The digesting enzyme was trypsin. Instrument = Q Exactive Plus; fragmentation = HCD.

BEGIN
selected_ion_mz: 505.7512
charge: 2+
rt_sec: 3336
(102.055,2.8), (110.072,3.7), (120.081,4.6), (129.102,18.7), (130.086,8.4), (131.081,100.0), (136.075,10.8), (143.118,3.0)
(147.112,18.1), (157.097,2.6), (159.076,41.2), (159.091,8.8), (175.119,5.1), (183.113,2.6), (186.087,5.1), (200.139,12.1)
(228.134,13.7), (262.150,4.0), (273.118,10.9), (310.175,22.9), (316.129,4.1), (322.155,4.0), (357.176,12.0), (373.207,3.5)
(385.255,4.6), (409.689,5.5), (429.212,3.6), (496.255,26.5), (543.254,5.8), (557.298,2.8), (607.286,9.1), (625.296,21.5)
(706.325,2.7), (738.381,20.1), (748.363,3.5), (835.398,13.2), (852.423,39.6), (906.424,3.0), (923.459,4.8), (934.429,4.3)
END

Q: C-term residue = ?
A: It is lysine (K).

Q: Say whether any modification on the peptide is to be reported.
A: Nope.

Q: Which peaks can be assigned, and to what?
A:
| m/z | ion |
|---|---|
| 147.112 | y1 +K |
| 310.175 | y2 +Y |
| 496.255 | y3 +W |
| 625.296 | y4 +E |
| 738.381 | y5 +L |
| 852.423 | y6 +N |
| 923.459 | y7 +A |
| 159.076 | b2 +SA |
| 273.118 | b3 +N |
| 129.102 | y1-H2O |
| 130.086 | y1-NH3 |
| 607.286 | y4-H2O |
| 835.398 | y6-NH3 |
| 131.081 | a2 |
| 186.087 | internal-AN |
| 200.139 | internal-NL-CO |
| 228.134 | internal-NL |
| 316.129 | internal-EW |
| 357.176 | internal-NLE |
| 429.212 | internal-LEW |
| 543.254 | internal-NLEW |
| 102.055 | imm. E |
| 136.075 | imm. Y |
| 159.091 | imm. W |

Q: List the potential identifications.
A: SANLEWYK (prob. 99%)

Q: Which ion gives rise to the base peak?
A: m/z 131.081 is a2: the first 2 residues (SA), charge 1+, minus CO.